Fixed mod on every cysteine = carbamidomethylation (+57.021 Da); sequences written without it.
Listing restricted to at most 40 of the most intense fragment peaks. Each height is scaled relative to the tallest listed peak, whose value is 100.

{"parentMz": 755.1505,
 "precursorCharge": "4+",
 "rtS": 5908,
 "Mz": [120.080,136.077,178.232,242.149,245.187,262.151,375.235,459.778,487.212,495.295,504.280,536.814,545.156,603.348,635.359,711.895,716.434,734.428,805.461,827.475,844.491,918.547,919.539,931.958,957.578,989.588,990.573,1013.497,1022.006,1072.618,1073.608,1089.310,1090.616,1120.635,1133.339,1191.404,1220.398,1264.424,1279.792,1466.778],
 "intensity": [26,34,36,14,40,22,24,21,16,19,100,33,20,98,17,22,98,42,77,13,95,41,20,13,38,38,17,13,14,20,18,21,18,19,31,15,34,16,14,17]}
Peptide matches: {"VVHAVEVALATFNAESNGSYLQLVEISR at M+1": "45%", "VVHAVEVALATFNAESN(deam)GSYLQLVEISR": "40%"}
Source protein: Alpha-2-HS-glycoprotein (AHSG, P12763)
Position in protein: 160-187
Taxon: Bos taurus
Neutral mass: 3016.573 Da (M+1 peak)
Peak assignments under the best match:
ion	m/z
y4	504.28
y6	716.43
y5	603.35
y7	844.49
b8	805.46
b7	734.43
b9	918.55
y8	957.58
b10	989.59
imm(Y)	136.08
b11-H2O++	536.81
imm(F)	120.08
y3	375.24
b14++	711.90
y2	262.15
b9++	459.78
b11-H2O	1072.62
b10++	495.30
y9	1120.64
b11	1090.62
b6	635.36
b20-NH3++	1022.01
y7-NH3	827.48

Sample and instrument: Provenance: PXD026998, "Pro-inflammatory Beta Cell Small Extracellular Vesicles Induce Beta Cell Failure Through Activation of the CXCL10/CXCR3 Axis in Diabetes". The sample was prepared from Mus musculus. The sample: strain: MIN6; material: small extracellular vesicles from beta cells. Enzymatic digestion was performed using trypsin. How were the spectra acquired? On Orbitrap Fusion Lumos, using HCD.